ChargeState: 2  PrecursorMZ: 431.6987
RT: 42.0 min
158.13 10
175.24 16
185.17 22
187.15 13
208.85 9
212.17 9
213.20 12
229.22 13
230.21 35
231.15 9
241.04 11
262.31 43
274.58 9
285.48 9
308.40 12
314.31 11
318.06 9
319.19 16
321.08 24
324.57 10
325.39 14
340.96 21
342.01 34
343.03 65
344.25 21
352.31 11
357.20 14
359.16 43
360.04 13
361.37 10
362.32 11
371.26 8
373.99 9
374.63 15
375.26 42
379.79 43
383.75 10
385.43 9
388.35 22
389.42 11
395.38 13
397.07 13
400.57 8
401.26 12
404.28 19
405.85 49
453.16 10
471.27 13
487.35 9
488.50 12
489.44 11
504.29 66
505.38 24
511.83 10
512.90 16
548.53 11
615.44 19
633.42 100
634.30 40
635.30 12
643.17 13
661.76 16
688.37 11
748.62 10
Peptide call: NDEELSR (prob. 0.99)
Precursor error: +0.0 ppm; Share of listed intensity explained: 40%; Backbone bonds with an ion: 5 of 6; Order not fixed by the main ion series: N1-D2
Peaks accounted for: 158.13: y1-NH3, 175.24: y1, 212.17: b2-H2O, 213.20: b2-NH3, 230.21: b2, 262.31: y2, 359.16: b3, 360.04: b3 iso1, 375.26: y3, 471.27: b4-NH3, 487.35: y4-NH3, 504.29: y4, 505.38: y4 iso1, 615.44: y5-H2O, 633.42: y5, 634.30: y5 iso1, 688.37: b6

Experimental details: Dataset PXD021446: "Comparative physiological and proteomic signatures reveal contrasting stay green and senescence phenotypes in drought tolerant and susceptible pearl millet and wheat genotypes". Organisms in this study: Triticum aestivum and [Pennisetum] glaucum subsp. monodii. Sample conditions: extract: total protein, SDS-PAGE pre-fractionated, in-gel tryptic digest. The proteins had been digested by trypsin. Note that the data were acquired on LTQ Orbitrap Elite with CID fragmentation. Fragment masses are of low resolution, good to about 0.5 m/z.